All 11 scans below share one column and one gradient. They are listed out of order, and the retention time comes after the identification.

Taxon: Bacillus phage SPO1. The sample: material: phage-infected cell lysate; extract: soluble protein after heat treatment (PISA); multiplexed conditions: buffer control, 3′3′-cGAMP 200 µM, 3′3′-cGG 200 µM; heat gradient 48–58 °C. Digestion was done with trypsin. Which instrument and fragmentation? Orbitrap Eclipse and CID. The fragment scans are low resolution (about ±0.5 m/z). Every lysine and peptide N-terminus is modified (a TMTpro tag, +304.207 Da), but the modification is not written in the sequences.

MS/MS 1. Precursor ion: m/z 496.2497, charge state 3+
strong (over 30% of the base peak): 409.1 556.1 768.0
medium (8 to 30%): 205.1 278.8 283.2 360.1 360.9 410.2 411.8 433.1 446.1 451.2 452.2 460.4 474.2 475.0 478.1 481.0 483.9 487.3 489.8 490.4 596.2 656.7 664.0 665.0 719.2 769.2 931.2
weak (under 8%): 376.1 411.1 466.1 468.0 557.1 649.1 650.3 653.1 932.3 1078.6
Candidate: AGYGDYFPHR (very high, 99%)
Explained peaks:
* 409.1 = y3
* 205.1 = y3^2
* 556.1 = y4
* 719.2 = y5
* 360.1 = y5^2
* 446.1 = y7^2
* 376.1 = b1
* 433.1 = b2
* 596.2 = b3
* 653.1 = b4
* 768.0 = b5
* 931.2 = b6
* 466.1 = b6^2
* 656.7 = b9^2
* 278.8 = y6^3 or y4^2
* 490.4 = precursor-H2O^3
* 410.2 = y3 13C
* 557.1 = y4 13C
* 769.2 = b5 13C
* 932.3 = b6 13C
RT: 70.6 min

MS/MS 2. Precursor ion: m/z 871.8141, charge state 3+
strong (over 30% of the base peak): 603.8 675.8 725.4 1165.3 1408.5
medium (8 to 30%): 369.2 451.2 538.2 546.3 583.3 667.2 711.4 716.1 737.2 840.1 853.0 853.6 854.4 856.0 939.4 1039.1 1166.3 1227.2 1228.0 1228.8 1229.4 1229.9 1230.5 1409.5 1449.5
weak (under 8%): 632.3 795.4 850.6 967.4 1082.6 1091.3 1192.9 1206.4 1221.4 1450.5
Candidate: KPQENGSVPTNWESK (very high, 99%)
Explained peaks:
* 451.2 = y1
* 538.2 = y2
* 667.2 = y3
* 967.4 = y5
* 1165.3 = y7
* 583.3 = y7^2
* 1408.5 = y10
* 939.4 = y14^2
* 737.2 = b1
* 369.2 = b1^2
* 1091.3 = b4
* 546.3 = b4^2
* 603.8 = b5^2
* 675.8 = b7^2
* 725.4 = b8^2
* 1166.3 = y7 13C
* 1409.5 = y10 13C
RT: 94.7 min

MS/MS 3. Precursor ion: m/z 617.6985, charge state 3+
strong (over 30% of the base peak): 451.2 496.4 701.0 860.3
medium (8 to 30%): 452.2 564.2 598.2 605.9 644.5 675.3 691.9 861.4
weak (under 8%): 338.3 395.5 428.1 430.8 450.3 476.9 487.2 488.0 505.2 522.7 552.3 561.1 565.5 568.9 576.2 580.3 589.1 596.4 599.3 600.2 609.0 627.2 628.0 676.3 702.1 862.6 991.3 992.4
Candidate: TVAVGQPSDQLK (very high, 99%)
Explained peaks:
* 451.2 = y1
* 564.2 = y2
* 496.4 = y6^2
* 505.2 = b2
* 576.2 = b3
* 675.3 = b4
* 860.3 = b6
* 522.7 = b8^2
* 644.5 = b10^2
* 701.0 = b11^2
* 691.9 = b11-H2O^2
* 452.2 = y1 13C
* 676.3 = b4 13C
* 861.4 = b6 13C
RT: 89.4 min

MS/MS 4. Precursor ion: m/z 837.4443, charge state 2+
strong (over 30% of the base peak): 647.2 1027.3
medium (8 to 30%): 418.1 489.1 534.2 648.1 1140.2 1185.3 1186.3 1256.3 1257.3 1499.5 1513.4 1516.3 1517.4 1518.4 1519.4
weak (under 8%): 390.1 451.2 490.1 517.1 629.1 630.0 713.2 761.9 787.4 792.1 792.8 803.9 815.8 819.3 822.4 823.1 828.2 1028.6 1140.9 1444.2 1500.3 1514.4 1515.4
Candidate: LAPYYDLPFDR (very high, 98%)
Explained peaks:
* 534.2 = y4
* 647.2 = y5
* 1185.3 = y9
* 1256.3 = y10
* 418.1 = b1
* 489.1 = b2
* 1027.3 = b6
* 1140.2 = b7
* 1499.5 = b10
* 517.1 = y4-NH3
* 629.1 = y5-H2O
* 630.0 = y5-NH3
* 390.1 = a1
* 828.2 = precursor-H2O^2
* 490.1 = b2 13C
* 648.1 = y5 13C
* 1186.3 = y9 13C
* 1257.3 = y10 13C
* 1500.3 = b10 13C
RT: 166.6 min

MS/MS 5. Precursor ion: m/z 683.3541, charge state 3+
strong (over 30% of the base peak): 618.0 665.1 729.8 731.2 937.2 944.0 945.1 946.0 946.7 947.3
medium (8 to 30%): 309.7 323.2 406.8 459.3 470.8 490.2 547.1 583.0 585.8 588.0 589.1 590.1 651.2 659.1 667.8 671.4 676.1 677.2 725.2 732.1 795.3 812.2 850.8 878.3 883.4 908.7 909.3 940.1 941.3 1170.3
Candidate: QNAIFTEGASHENIGR (very high, 99%)
Explained peaks:
* 588.0 = y5
* 725.2 = y6
* 812.2 = y7
* 406.8 = y7^2
* 940.1 = y9
* 470.8 = y9^2
* 1170.3 = y11
* 585.8 = y11^2
* 659.1 = y12^2
* 547.1 = b2
* 618.0 = b3
* 731.2 = b4
* 878.3 = b5
* 490.2 = b6^2
* 583.0 = b8^2
* 795.3 = b12^2
* 908.7 = b14^2
* 937.2 = b15^2
* 590.1 = a3
* 677.2 = precursor-H2O^3
* 732.1 = b4 13C
* 941.3 = y9 13C
RT: 72.5 min

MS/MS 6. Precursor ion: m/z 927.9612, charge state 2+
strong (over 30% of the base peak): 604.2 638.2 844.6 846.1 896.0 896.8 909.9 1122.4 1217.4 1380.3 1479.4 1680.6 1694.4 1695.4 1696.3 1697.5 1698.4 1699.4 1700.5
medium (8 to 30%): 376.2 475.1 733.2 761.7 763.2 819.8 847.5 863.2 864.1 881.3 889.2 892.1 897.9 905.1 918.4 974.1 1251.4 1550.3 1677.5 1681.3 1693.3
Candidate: AVEELQNEYGQDR (very high, 99%)
Explained peaks:
* 638.2 = y5
* 881.3 = y7
* 1122.4 = y9
* 1251.4 = y10
* 1380.3 = y11
* 1479.4 = y12
* 376.2 = b1
* 604.2 = b3
* 733.2 = b4
* 846.1 = b5
* 974.1 = b6
* 1217.4 = b8
* 1680.6 = b12
* 863.2 = y7-H2O
* 475.1 = b2 or y4
RT: 80.4 min

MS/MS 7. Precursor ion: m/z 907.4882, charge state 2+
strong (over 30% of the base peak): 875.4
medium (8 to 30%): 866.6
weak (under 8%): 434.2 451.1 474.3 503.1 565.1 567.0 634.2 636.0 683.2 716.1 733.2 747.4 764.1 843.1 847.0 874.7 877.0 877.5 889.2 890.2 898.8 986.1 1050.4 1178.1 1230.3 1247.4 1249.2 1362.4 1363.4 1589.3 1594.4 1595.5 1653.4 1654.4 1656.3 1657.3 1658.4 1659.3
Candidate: M[Oxidation]DQQNIQANK (very high, 99%)
Explained peaks:
* 451.1 = y1
* 565.1 = y2
* 636.0 = y3
* 764.1 = y4
* 1247.4 = y8
* 567.0 = b2
* 1050.4 = b6
* 1178.1 = b7
* 1363.4 = b9
RT: 34.6 min

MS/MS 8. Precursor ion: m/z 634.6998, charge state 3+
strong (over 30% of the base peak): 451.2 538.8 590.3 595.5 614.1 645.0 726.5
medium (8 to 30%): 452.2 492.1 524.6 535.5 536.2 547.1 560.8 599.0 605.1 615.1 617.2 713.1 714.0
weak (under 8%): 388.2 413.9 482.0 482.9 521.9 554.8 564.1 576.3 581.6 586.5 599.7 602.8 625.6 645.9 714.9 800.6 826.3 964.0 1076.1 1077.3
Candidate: IEPGDM[Oxidation]IIVYK (very high, 98%)
Explained peaks:
* 451.2 = y1
* 614.1 = y2
* 713.1 = y3
* 826.3 = y4
* 413.9 = y4^2
* 547.1 = b2
* 482.0 = b6^2
* 538.8 = b7^2
* 595.5 = b8^2
* 645.0 = b9^2
* 726.5 = b10^2
* 452.2 = y1 13C
* 615.1 = y2 13C
* 714.0 = y3 13C
RT: 143.2 min

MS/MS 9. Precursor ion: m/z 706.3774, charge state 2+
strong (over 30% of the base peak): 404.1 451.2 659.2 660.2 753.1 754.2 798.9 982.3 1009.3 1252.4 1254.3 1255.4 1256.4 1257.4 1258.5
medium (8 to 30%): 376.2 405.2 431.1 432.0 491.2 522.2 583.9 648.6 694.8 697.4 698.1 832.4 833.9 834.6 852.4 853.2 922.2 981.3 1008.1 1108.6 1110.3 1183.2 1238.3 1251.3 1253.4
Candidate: VSFDVEQGAR (very high, 99%)
Explained peaks:
* 431.1 = y4
* 659.2 = y6
* 1008.1 = y9
* 404.1 = b1
* 491.2 = b2
* 753.1 = b4
* 852.4 = b5
* 981.3 = b6
* 376.2 = a1
* 697.4 = precursor-H2O^2
* 660.2 = y6 13C
RT: 83.5 min

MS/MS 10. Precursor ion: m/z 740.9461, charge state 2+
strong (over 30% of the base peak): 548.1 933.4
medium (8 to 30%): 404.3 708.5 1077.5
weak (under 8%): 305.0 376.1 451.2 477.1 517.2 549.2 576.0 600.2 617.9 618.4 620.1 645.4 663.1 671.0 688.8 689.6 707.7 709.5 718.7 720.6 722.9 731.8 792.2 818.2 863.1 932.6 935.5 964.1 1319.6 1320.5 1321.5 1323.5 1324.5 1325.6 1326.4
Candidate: VLTAEDPK (very high, 99%)
Explained peaks:
* 451.2 = y1
* 548.1 = y2
* 663.1 = y3
* 792.2 = y4
* 863.1 = y5
* 964.1 = y6
* 1077.5 = y7
* 404.3 = b1
* 517.2 = b2
* 618.4 = b3
* 818.2 = b5
* 933.4 = b6
* 600.2 = b3-H2O
* 671.0 = b4-H2O
* 376.1 = a1
* 731.8 = precursor-H2O^2
* 549.2 = y2 13C
RT: 87.2 min

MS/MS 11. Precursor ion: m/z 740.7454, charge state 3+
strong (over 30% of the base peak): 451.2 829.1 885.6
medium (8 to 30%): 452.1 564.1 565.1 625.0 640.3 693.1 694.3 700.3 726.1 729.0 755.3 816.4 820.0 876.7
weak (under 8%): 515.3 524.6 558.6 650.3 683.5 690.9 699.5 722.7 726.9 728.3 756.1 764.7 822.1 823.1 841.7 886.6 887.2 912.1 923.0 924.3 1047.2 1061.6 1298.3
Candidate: VLDLASGSSYTEELK (very high, 99%)
Explained peaks:
* 451.2 = y1
* 564.1 = y2
* 693.1 = y3
* 822.1 = y4
* 816.4 = b5
* 1047.2 = b8
* 700.3 = b11^2
* 829.1 = b13^2
* 885.6 = b14^2
* 650.3 = y9-H2O^2
* 558.6 = b9-H2O^2
* 640.3 = b10-H2O^2
* 690.9 = b11-H2O^2
* 755.3 = b12-H2O^2
* 820.0 = b13-H2O^2
* 694.3 = y10-NH3^2 or y10-H2O^2
* 876.7 = b14-H2O^2 or b14-NH3^2
* 452.1 = y1 13C
* 565.1 = y2 13C
* 823.1 = y4 13C
RT: 161.0 min